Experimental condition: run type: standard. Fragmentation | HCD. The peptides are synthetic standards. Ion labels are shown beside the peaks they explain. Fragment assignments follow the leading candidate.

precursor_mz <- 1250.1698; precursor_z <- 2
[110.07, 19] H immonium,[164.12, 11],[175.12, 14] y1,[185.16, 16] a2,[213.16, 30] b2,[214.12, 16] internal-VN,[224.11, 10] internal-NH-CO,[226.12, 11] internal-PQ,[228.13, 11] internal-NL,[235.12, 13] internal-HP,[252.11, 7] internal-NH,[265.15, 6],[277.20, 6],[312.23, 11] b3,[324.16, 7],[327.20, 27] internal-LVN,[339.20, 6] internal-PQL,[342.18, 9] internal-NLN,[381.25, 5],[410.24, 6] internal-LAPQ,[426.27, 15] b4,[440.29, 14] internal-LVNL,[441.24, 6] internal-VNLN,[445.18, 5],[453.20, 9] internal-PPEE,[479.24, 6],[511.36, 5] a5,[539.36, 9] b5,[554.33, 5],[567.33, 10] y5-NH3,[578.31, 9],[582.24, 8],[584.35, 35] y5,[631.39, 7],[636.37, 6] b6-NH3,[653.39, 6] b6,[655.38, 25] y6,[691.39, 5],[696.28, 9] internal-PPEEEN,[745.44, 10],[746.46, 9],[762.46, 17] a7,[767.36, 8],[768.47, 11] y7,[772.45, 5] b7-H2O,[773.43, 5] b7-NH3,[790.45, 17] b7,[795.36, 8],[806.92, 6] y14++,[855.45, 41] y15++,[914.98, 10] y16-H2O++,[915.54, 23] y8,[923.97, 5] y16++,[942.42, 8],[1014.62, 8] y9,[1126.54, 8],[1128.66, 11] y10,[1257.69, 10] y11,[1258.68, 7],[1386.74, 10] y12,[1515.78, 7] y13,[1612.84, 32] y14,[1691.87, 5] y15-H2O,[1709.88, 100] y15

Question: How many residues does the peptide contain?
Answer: Number of residues: 22.

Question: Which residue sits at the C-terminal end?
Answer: It is arginine (R).

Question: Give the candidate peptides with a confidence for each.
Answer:
1. VLVNLNHPPEEENVFLAPQLAR	99%

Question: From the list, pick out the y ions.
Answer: y1, y5, y6, y7, y8, y9, y10, y11, y12, y13, y14, y15 and y16.

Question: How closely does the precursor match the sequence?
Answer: The expected m/z is 1250.1714, making the error -1.2 ppm.